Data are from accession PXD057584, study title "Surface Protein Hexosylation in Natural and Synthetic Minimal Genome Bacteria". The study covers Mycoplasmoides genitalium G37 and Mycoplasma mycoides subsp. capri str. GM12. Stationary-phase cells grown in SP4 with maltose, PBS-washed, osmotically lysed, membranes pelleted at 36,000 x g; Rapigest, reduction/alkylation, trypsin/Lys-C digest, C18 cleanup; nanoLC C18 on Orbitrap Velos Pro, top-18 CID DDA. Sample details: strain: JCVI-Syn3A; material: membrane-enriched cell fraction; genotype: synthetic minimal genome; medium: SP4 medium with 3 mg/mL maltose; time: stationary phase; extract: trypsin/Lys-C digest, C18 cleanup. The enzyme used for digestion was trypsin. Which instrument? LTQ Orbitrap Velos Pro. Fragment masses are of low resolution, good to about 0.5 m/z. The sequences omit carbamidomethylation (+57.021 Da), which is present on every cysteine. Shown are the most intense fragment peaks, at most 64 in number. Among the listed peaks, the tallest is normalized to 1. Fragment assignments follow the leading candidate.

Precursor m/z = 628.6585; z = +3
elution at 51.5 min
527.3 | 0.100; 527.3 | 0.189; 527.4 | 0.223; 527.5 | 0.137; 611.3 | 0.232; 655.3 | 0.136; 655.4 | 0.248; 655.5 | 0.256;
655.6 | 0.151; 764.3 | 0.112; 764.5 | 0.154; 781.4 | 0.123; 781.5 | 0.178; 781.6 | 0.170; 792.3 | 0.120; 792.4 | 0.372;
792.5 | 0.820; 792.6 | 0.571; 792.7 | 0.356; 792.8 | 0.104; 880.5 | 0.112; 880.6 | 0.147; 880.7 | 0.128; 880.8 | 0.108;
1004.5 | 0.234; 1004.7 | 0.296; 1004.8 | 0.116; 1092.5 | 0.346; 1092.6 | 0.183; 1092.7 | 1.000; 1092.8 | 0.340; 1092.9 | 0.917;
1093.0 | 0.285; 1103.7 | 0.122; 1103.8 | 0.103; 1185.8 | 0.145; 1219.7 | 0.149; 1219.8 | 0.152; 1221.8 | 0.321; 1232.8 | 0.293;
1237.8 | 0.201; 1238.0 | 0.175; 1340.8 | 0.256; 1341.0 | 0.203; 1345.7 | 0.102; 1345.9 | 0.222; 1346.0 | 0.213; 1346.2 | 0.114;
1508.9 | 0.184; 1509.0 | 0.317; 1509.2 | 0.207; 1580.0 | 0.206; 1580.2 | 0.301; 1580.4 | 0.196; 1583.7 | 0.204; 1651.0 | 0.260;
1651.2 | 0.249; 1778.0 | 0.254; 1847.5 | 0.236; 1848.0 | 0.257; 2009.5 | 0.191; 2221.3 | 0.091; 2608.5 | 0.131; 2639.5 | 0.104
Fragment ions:
- 781.5: y7
- 880.6: y8 +V
- 1092.7: y10 +PD
- 527.4: b4
- 655.5: b5 +Q
- 792.5: b6 +H
- 1004.7: b8 +PD
- 1103.7: b9 +V
- 1232.8: b10 +E
- 1345.9: b11 +I
- 1509.0: b12 +Y
- 1580.2: b13 +A
- 1651.0: b14 +A
- 1340.8: y12-NH3
- 764.5: y7-NH3 or a6
Best candidate: RLQEQHPDVEIYAASK
Probability correct: 0.99
Close rivals: none close
Modified residues: none
Chemical formula: C82H130N24O27
Calculated mass: 1882.9537 Da
Intensity explained: 32%
Backbone bonds with an ion: 10 of 15
Observed mass: 1882.954 Da